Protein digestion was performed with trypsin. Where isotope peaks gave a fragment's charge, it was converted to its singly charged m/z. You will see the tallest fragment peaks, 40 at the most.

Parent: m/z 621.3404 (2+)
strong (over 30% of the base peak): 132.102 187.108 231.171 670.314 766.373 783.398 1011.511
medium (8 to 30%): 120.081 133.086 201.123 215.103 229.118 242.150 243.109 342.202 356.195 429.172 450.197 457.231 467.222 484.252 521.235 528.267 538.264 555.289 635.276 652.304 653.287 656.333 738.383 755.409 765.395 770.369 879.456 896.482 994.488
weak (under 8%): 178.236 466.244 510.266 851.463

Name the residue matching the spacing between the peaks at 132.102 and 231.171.
With a residue mass of 99.068, valine (V) matches the gap of 99.069.

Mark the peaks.
132.102 → y1 +L
231.171 → y2 +V
242.150 → b3 +AGL
356.195 → b4 +N
484.252 → b5 +Q
555.289 → b6 +A
670.314 → b7 +D
783.398 → b8 +L
896.482 → b9 +L
1011.511 → b10 +D
466.244 → b5-H2O
467.222 → b5-NH3
538.264 → b6-NH3
652.304 → b7-H2O
653.287 → b7-NH3
765.395 → b8-H2O
766.373 → b8-NH3
879.456 → b9-NH3
994.488 → b10-NH3
755.409 → a8
187.108 → int DV-CO
201.123 → int DL-CO
215.103 → int DV
229.118 → int DL
243.109 → int NQ
342.202 → int DLL
429.172 → int NQAD
457.231 → int DLLD

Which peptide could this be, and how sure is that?
AGLNQADLLDVL
Match confidence: confident